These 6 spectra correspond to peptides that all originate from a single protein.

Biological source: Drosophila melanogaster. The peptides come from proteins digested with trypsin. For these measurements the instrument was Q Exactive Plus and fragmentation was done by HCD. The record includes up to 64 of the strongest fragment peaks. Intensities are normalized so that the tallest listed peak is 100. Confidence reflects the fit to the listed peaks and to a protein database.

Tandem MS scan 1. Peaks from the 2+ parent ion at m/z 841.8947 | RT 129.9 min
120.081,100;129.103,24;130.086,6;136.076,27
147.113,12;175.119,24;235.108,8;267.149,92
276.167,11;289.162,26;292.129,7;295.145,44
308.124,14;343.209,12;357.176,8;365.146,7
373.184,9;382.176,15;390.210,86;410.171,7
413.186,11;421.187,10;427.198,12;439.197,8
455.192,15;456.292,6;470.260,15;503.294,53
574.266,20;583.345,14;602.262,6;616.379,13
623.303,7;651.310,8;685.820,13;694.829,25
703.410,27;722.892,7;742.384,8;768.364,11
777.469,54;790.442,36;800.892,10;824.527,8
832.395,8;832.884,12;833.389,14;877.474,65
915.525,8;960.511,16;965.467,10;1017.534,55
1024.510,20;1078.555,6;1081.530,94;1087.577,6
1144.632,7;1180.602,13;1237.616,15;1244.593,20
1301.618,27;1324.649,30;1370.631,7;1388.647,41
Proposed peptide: FFSGYGM(+15.99)SSSIITNR
P(correct): 0.99
Assigned peaks:
120.081 → F immonium
1081.530 → y10
267.149 → a2
390.210 → y3
877.474 → y8
1017.534 → y10-CH4SO
503.294 → y4
295.145 → b2
1388.647 → y13
790.442 → y7
1324.649 → y13-CH4SO
136.076 → Y immonium
703.410 → y6
1301.618 → y12
289.162 → y2
694.829 → y13++
175.119 → y1
1244.593 → y11
1024.510 → y9
574.266 → a5
960.511 → y9-CH4SO
1237.616 → y12-CH4SO
455.192 → int. FSGY
382.176 → b3
833.389 → p-NH3++
308.124 → int. SGY
616.379 → y5
1180.602 → y11-CH4SO
685.820 → y13-H2O++
832.884 → p-H2O++
768.364 → y14++
421.187 → b4-H2O
373.184 → y3-NH3
439.197 → b4
651.310 → y12++
235.108 → int. FS
365.146 → int. SGYG
292.129 → int. FSG
1370.631 → y13-H2O
602.262 → b5

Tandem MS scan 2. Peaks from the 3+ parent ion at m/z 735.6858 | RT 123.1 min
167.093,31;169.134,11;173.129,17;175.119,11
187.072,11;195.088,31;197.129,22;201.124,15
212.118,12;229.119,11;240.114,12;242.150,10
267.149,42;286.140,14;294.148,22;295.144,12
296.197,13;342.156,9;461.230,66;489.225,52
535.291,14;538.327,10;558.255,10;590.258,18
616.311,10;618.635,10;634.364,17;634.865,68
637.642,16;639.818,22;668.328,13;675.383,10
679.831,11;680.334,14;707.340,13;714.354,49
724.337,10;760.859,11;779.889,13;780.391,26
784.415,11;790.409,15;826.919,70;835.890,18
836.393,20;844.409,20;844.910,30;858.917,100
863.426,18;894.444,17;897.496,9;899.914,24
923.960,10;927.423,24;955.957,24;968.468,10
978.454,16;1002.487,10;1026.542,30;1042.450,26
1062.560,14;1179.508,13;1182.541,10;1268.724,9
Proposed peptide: FFGHPVVLEHDGYGDQLM(+15.99)K
P(correct): 0.99
Assigned peaks:
858.917 → y15++
826.919 → y15-CH4SO++
461.230 → a4
489.225 → b4
714.354 → p-CH4SO+++
267.149 → a2
1026.542 → b9
1042.450 → y9
927.423 → y8
899.914 → b16++
955.957 → y17++
294.148 → y2
639.818 → b11++
836.393 → b15++ M+1
590.258 → y10++
863.426 → y8-CH4SO
835.890 → b15++
637.642 → y17+++
978.454 → y9-CH4SO
535.291 → y4
668.328 → b12++
707.340 → y6
1179.508 → y10
296.197 → int. PVV
295.144 → b2
760.859 → y13++
784.415 → b7
675.383 → int. PVVLEH
538.327 → int. PVVLE
923.960 → y17-CH4SO++
558.255 → y10-CH4SO++
618.635 → y16+++
342.156 → int. FGH
897.496 → b8

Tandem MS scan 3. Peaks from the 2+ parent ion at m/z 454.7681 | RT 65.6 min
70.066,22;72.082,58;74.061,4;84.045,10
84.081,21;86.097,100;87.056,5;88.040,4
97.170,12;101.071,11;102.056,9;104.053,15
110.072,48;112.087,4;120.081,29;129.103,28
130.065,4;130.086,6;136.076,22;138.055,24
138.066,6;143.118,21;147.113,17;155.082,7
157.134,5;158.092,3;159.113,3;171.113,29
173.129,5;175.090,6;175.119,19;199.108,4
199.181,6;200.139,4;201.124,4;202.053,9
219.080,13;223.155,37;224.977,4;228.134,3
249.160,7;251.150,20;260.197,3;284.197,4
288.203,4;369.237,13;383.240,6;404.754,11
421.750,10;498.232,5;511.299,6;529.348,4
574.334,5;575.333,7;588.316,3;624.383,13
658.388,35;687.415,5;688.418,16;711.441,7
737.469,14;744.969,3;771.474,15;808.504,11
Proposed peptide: HIEQLLR
P(correct): 0.99
Assigned peaks:
86.097 → L/I immonium
110.072 → H immonium
223.155 → a2
658.388 → y5
251.150 → b2
175.119 → y1
771.474 → y6
101.071 → Q immonium
84.045 → E-H2O immonium
102.056 → E immonium
288.203 → y2
112.087 → R-NH3 immonium
529.348 → y4
158.092 → y1-NH3

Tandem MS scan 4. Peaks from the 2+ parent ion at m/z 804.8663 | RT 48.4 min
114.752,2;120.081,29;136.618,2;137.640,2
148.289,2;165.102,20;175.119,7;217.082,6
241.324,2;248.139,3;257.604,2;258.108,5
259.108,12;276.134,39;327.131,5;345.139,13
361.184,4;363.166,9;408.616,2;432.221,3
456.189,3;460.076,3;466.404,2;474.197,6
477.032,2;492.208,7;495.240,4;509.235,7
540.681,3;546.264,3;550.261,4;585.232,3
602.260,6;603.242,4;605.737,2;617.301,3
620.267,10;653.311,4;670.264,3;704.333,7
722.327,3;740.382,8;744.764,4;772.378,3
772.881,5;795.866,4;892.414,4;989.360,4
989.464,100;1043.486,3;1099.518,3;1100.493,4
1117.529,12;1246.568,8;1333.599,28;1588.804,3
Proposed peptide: FQSEQPSTSANAADR
P(correct): 0.99
Assigned peaks:
989.464 → y10
276.134 → b2
120.081 → F immonium
1333.599 → y13
345.139 → int. QSE
259.108 → b2-NH3
1117.529 → y11
620.267 → b5
363.166 → b3
1246.568 → y12
704.333 → y7
175.119 → y1
492.208 → b4
217.082 → int. SE
602.260 → b5-H2O
474.197 → b4-H2O
258.108 → int. EQ
327.131 → int. QSE-H2O
1100.493 → y11-NH3
361.184 → y3
892.414 → y9
550.261 → y11-H2O++
495.240 → y10++
603.242 → b5-NH3
795.866 → p-H2O++
432.221 → y4
248.139 → a2
546.264 → y5
617.301 → y6
722.327 → y14-H2O++
1099.518 → y11-H2O

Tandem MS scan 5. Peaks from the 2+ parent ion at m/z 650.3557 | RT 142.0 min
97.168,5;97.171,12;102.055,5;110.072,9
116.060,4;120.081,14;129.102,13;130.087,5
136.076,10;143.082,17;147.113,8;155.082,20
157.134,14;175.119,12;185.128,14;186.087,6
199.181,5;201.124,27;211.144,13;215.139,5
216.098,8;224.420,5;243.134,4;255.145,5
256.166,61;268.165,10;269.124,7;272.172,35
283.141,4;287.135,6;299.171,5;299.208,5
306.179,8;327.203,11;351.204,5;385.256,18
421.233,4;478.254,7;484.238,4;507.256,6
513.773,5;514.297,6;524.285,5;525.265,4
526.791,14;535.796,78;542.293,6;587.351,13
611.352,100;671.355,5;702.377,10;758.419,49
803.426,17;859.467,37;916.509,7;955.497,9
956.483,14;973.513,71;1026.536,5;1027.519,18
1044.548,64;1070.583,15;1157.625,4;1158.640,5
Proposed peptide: AAIANTFPELPR
P(correct): 0.99
Assigned peaks:
611.352 → y5
973.513 → y8
1044.548 → y9
256.166 → b3
758.419 → y6
859.467 → y7
272.172 → y2
385.256 → y3
1027.519 → y9-NH3
143.082 → b2
157.134 → int. AI-CO
185.128 → int. AI
956.483 → y8-NH3
120.081 → F immonium
211.144 → int. LP
175.119 → y1
327.203 → b4
955.497 → y8-H2O
216.098 → int. NT
269.124 → int. ANT-H2O
478.254 → y8-H2O++
542.293 → b6
287.135 → int. ANT
186.087 → int. AN
514.297 → y4
299.171 → int. IAN
524.285 → b6-H2O
1026.536 → y9-H2O
102.055 → E immonium
215.139 → int. EL-CO
671.355 → b7-H2O
513.773 → y9-H2O++
255.145 → y2-NH3
299.208 → a4
525.265 → b6-NH3
243.134 → int. EL
1157.625 → y10
421.233 → y7-H2O++
Probable second peptide in the scan: DIPGLTDTTIPR (2+, m/z 649.85): y5 587.351, y6 702.377, y7 803.426, y8 916.509, y10 1070.583

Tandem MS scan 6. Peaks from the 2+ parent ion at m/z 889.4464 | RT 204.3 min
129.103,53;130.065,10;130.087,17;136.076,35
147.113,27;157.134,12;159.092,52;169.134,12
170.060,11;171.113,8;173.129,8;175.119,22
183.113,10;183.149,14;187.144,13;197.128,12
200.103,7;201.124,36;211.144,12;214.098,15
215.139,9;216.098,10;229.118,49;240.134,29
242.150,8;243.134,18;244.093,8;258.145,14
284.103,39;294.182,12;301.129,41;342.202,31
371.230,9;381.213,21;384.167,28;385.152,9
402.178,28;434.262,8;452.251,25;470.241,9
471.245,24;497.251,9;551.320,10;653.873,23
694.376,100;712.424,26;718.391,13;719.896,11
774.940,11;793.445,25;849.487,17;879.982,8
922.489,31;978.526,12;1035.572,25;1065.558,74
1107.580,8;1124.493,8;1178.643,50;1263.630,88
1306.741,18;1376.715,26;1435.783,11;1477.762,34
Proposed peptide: WNTIC(+125.05)LEVPYSSLK
P(correct): 0.99
Assigned peaks:
694.376 → y6
1263.630 → y10
129.103 → y1-H2O
159.092 → W immonium
301.129 → b2
284.103 → b2-NH3
201.124 → int. SL
136.076 → Y immonium
1477.762 → y12
922.489 → y8
402.178 → b3
384.167 → b3-H2O
147.113 → y1
1376.715 → y11
793.445 → y7
1035.572 → y9
243.134 → int. LE
130.087 → y1-NH3
187.144 → int. TI-CO
169.134 → int. VP-CO
197.128 → int. VP
216.098 → int. NT
183.113 → int. SL-H2O
385.152 → b3-NH3
215.139 → int. TI
497.251 → b4-H2O
173.129 → int. SL-CO
434.262 → y4
Probable second peptide in the scan: DLLEKISEANLVASFK (2+, m/z 888.99): b2 229.118, y2 294.182, b3 342.202, y3 381.213, y4 452.251, b4 471.245, y5 551.320, b6 712.424, y8 849.487, y9 978.526, y10 1065.558, y11 1178.643, y12 1306.741, y13 1435.783

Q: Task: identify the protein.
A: Dual E2 ubiquitin-conjugating enzyme/E3 ubiquitin-protein ligase BIRC6 (Bruce, A0A0B4KG50).